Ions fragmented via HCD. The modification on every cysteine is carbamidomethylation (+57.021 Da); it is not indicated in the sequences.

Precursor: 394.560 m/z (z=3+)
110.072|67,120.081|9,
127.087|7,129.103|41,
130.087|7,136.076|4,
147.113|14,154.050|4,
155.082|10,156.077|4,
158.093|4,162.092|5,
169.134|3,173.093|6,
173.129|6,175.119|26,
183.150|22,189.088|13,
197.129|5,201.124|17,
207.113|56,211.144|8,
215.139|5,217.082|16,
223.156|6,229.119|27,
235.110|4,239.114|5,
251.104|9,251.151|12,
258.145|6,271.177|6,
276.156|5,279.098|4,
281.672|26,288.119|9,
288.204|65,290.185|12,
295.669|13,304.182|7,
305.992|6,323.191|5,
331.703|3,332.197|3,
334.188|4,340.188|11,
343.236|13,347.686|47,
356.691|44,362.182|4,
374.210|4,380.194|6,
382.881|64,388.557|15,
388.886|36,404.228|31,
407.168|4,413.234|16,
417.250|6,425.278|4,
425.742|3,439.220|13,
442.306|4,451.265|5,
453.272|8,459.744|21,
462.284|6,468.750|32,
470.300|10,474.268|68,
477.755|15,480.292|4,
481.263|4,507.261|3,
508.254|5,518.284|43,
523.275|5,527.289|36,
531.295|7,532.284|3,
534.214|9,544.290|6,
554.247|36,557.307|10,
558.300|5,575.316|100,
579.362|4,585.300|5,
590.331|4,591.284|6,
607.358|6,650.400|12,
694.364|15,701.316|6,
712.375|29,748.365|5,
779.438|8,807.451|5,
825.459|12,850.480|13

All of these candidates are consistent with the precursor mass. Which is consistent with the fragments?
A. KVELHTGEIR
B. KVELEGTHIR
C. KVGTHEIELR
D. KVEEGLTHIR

Choice A (KVELHTGEIR). Matched b and y ions: 14 for A, 9 for B, 5 for C and 6 for D.

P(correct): 0.99
Fragment assignments: 110.072 immonium H, 158.093 y1-NH3, 175.119 y1, 201.124 int VE-CO, 211.144 b2-NH3, 223.156 int LH-CO, 229.119 int VE, 239.114 int HT, 251.151 int LH, 271.177 y2-NH3, 288.119 int TGE, 288.204 y2, 295.669 b5-NH3^2+, 304.182 b5^2+, 340.188 b3-NH3, 347.686 y6-H2O^2+, 356.691 y6^2+, 362.182 int ELH-H2O, 374.210 b7-H2O^2+, 380.194 int ELH, 388.557 p-H2O^3+, 388.886 p-NH3^3+, 404.228 y7-H2O^2+, 413.234 y7^2+, 417.250 y3, 439.220 b8-NH3^2+, 442.306 a4, 453.272 b4-NH3, 468.750 y8-H2O^2+, 470.300 b4, 474.268 y4, 477.755 y8^2+, 518.284 y9-H2O^2+, 527.289 y9^2+, 557.307 y5-H2O, 575.316 y5, 579.362 a5, 590.331 b5-NH3, 607.358 b5, 694.364 y6-H2O, 712.375 y6, 807.451 y7-H2O, 825.459 y7